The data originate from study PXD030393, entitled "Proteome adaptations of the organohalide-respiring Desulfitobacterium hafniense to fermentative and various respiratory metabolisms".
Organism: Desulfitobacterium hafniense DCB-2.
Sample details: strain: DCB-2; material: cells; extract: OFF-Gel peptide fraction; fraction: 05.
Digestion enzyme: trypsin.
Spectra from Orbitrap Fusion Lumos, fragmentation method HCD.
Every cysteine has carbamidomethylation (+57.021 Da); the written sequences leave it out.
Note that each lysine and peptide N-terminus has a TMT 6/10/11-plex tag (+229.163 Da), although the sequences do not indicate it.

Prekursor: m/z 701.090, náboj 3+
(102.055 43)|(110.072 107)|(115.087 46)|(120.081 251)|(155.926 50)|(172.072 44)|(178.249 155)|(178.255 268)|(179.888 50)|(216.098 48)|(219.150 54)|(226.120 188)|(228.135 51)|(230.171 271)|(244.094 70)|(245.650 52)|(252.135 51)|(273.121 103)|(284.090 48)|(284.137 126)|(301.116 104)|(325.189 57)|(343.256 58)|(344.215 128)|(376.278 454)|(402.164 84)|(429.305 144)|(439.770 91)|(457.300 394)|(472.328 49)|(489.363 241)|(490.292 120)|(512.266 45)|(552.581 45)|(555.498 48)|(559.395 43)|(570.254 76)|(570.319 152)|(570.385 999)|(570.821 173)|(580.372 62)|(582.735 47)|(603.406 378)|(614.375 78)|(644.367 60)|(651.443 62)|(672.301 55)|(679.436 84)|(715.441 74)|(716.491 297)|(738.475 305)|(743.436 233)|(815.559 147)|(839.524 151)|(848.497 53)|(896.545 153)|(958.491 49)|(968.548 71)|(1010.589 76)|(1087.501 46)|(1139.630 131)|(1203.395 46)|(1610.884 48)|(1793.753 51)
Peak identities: y1 +K = 376.278; y2 +I = 489.363; y3 +N = 603.406; y4 +I = 716.491; y5 +V = 815.559; b1 +N = 344.215; b2 +I = 457.300; b3 +L = 570.385; b5 +PA = 738.475; b6 +T = 839.524; b7 +G = 896.545; b8 +N = 1010.589; b9 +E = 1139.630; a2 = 429.305; internal GN = 172.072; internal NE-CO = 216.098; internal IN = 228.135; internal NE = 244.094; internal TGN = 273.121; internal GNE = 301.116; internal TGNE = 402.164; internal PATGNE = 570.254; imm(E) = 102.055; imm(F) = 120.081; whole tag = 230.171
First choice: NILPATGNEFVINIK
Confidence: 0.99
Chemical formula: C91[13C]8H163N21[15N]2O26; Protein: Polar amino acid ABC transporter, inner membrane subunit (Dhaf_2297, B8FT94); Residues: 157-171; Measured neutral mass: 2100.248 Da